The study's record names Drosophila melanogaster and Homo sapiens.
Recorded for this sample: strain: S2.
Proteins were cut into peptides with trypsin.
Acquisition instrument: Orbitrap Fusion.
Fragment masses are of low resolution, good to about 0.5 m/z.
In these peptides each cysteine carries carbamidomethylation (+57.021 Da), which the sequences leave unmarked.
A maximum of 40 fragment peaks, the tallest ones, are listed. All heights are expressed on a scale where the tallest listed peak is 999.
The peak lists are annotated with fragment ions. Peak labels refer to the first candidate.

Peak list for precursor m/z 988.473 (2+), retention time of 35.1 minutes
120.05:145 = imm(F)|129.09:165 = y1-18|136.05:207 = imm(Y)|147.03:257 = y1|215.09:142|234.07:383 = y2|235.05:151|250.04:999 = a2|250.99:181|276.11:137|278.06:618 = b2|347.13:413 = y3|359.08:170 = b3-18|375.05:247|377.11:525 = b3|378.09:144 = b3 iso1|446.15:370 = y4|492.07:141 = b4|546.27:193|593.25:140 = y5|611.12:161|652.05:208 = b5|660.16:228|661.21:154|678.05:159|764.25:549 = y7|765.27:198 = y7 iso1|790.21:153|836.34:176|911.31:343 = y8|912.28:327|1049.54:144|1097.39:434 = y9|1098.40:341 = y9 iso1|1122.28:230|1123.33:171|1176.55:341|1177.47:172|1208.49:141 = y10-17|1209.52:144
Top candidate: NYVDCVQWFGNFVLSK
Conf.: 0.99
Next best: n/a
Modified residues: only the fixed ones | Molecular formula: C92H130N22O25S | Bond coverage: 12 of 15 | Protein match: Polycomb protein esc (esc, Q24338) | Organism: Drosophila melanogaster | Neutral mass: 1974.931 Da